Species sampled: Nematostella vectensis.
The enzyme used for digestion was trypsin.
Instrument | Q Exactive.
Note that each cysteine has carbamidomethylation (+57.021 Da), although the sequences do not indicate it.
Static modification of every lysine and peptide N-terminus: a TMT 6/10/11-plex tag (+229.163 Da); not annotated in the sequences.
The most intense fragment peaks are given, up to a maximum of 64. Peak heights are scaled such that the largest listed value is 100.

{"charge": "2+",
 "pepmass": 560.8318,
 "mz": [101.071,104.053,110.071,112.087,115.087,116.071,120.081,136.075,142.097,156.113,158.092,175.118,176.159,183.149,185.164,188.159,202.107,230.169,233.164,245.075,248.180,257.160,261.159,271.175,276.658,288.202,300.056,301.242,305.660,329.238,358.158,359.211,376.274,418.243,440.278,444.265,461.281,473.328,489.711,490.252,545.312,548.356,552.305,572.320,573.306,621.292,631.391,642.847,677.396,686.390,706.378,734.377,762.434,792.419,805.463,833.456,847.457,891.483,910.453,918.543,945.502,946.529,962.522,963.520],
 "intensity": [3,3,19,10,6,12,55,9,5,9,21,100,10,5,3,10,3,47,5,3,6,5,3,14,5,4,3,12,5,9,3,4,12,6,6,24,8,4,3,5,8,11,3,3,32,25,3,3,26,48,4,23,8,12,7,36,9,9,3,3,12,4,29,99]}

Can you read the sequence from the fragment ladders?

Converting the precursor at m/z 560.8318 (2+) to neutral mass gives 1119.649 Da.

y fragments, read from the C-terminus, starting with one water and one proton (19.018):
y1 175.118: +156.100 = R
y2 288.202: +113.084 = L/I
y4 548.356: +260.154 = a gap consistent with F + L/I
y5 677.396: +129.040 = E
y6 792.419: +115.023 = D
Taking the last y ion from MH+ leaves 328.24 = V with the terminal +229.16

b series read N-terminus first; origin at a proton (1.007):
b1 329.238: +328.231 = V with the terminal +229.16
b2 444.265: +115.027 = D
b3 573.306: +129.041 = E
b4 686.390: +113.084 = L/I
b5 833.456: +147.066 = F
What is left from the last b ion to MH+ less water: 269.19 = a gap consistent with L/I + R

It matches VDELFLR, which is 1119.649 Da by calculation. Caveat: nothing in these steps tells L from I.

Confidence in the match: 0.99
Labelled peaks: 175.118 (y1 +R) | 288.202 (y2 +L) | 548.356 (y4 +LF) | 677.396 (y5 +E) | 792.419 (y6 +D) | 329.238 (b1 +V) | 444.265 (b2 +D) | 573.306 (b3 +E) | 686.390 (b4 +L) | 833.456 (b5 +F) | 158.092 (y1-NH3) | 271.175 (y2-NH3) | 418.243 (y3-NH3) | 301.242 (a1) | 545.312 (a3) | 805.463 (a5) | 233.164 (int. LF-CO) | 245.075 (int. DE) | 261.159 (int. LF) | 358.158 (int. DEL) | 112.087 (immonium R-NH3) | 120.081 (immonium F) | 230.169 (tag ion)